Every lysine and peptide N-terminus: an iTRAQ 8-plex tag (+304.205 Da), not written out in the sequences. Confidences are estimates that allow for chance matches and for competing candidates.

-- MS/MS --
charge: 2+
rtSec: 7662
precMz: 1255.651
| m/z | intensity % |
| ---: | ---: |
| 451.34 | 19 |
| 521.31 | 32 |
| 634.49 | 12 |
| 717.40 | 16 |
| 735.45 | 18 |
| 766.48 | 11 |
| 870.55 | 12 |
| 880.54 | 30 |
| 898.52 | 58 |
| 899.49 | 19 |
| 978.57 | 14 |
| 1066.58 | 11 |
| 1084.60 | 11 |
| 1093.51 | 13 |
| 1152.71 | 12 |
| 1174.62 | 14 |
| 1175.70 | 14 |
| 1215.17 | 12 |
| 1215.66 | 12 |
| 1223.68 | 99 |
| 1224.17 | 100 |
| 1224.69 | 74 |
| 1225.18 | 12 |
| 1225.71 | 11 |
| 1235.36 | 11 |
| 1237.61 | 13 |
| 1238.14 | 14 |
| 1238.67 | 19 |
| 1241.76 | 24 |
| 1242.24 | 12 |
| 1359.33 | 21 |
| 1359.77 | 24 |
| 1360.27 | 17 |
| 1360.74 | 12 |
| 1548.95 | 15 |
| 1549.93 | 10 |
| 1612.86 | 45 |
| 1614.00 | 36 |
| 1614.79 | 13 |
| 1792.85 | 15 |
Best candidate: TDITYPAGFM[+15.9949]DVISIDK (99%)
Modifications: oxidation on M10; Theoretical neutral mass: 2509.3236 Da; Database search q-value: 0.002; Measured neutral mass: 2509.287 Da; Order not fixed by the main ion series: T1-D2, P6-A7, G8-D11, V12-I13, S14-D16
Peak assignments: 451.34 = y1 | 521.31 = b2 | 634.49 = b3 | 717.40 = b4-H2O | 735.45 = b4 | 766.48 = y4 | 870.55 = a5 | 880.54 = b5-H2O | 898.52 = b5 | 899.49 = b5 iso1 | 978.57 = y6 | 1066.58 = b7 | 1223.68 = y8-NH3 | 1612.86 = y12 | 1614.00 = y12 iso1

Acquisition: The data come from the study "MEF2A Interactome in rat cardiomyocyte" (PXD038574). This sample is of Rattus norvegicus origin. Anti-Flag magnetic bead IP, acidic elution, trypsin digestion, iTRAQ 6-plex labelling, pooled, C18 desalting and high-pH reversed-phase fractionation; nano-LC C18 on Orbitrap Fusion with SPS-MS3 quantification. Recorded for this sample: strain: Sprague Dawley; material: primary neonatal cardiomyocytes; treatment: anti-Flag immunoprecipitation; medium: DMEM/F12 with 10% fetal bovine serum; mixed conditions: 3 Flag-MEF2A transfected and 3 non-transfected control IPs. For digestion, trypsin was used. Spectra were acquired by CID fragmentation; the instrument was Orbitrap Fusion. Fragment masses are of low resolution, good to about 0.5 m/z.